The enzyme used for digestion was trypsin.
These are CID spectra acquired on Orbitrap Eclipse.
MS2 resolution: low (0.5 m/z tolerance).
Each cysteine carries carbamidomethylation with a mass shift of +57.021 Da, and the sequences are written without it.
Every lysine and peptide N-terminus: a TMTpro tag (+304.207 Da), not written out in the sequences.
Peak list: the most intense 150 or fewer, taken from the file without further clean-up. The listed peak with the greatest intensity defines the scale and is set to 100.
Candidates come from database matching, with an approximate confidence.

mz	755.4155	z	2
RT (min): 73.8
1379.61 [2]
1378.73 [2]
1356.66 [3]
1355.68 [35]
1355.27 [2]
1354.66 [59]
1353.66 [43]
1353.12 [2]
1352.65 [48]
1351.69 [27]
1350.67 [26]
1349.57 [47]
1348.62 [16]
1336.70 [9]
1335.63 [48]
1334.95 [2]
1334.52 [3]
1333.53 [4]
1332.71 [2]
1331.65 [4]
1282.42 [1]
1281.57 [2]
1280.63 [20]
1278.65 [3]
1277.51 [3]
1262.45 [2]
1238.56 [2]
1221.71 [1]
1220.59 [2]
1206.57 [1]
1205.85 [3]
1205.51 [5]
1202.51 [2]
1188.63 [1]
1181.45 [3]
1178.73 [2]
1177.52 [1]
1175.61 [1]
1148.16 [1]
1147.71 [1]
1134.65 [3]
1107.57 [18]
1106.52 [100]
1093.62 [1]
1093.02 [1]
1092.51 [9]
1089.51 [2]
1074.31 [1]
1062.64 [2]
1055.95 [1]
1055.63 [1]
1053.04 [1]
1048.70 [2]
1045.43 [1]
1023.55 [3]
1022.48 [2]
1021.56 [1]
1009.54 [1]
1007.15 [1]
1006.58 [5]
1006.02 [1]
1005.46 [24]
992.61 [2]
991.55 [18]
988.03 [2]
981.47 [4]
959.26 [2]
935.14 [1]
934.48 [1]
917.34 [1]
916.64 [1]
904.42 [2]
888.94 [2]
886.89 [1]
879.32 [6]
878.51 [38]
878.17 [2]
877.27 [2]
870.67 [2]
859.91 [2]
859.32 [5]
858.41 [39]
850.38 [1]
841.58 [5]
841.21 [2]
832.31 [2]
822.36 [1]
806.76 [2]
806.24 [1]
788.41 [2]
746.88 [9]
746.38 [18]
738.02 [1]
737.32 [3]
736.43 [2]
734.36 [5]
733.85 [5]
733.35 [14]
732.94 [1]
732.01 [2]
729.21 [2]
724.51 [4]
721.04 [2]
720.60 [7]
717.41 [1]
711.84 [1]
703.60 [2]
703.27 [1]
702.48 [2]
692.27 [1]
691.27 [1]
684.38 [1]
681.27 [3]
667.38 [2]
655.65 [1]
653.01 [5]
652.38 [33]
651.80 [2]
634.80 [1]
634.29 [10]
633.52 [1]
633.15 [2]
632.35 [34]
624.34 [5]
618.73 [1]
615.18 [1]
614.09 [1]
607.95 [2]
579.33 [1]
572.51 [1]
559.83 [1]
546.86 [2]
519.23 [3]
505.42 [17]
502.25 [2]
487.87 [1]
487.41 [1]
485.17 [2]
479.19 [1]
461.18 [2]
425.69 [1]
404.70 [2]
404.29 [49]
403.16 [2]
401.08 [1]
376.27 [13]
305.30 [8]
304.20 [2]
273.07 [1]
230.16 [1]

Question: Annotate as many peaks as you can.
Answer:
a1: 376.27
b1: 404.29
y4-NH3: 502.25
b2: 505.42
y4: 519.23
a3: 624.34
y5: 632.35
b3-H2O: 634.29
b3: 652.38
prec-H2O++: 746.38
y7: 858.41
y7 13C: 859.32
b5: 878.51
b5 13C: 879.32
b6: 991.55
b6 13C: 992.61
y8: 1005.46
y9-NH3: 1089.51
b7: 1092.51
y9: 1106.52
y9 13C: 1107.57
b9: 1335.63
b9 13C: 1336.70

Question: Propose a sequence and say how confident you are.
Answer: VTFPELTQDR
P(correct): 99%